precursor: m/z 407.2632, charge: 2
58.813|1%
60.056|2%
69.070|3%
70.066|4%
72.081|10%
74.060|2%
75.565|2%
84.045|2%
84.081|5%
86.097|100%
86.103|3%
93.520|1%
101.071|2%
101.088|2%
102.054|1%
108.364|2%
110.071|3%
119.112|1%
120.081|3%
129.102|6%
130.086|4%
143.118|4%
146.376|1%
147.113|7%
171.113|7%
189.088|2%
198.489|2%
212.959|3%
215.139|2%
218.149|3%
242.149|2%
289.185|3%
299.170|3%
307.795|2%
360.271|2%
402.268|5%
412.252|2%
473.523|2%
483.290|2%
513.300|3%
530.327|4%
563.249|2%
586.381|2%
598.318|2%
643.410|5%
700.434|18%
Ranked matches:
* IGLQLAAK, 0.99
PTMs: none | Calculated monoisotopic mass: 812.5120 Da | Bond coverage: 7 of 7 | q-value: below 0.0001 | Protein's organism: Bos taurus | Measured neutral mass: 812.512 Da
Assignments: 86.10 = immonium L/I; 700.43 = y7; 147.11 = y1; 171.11 = b2; 129.10 = y1-H2O; 84.08 = immonium K-NH3; 643.41 = y6; 402.27 = y4; 530.33 = y5; 143.12 = a2; 130.09 = y1-NH3; 513.30 = y5-NH3; 289.19 = y3; 218.15 = y2; 299.17 = int GLQ; 242.15 = int LQ; 412.25 = b4; 101.07 = immonium Q; 84.05 = immonium Q-NH3

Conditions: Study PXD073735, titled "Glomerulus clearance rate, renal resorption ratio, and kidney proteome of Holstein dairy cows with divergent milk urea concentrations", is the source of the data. Sample origin: Bos taurus. Sample details: strain: German Holstein; material: kidney cortex and medulla; medium: total mixed ration, 15% crude protein. Proteins were cut into peptides with trypsin. What were the spectra measured on? Q Exactive HF.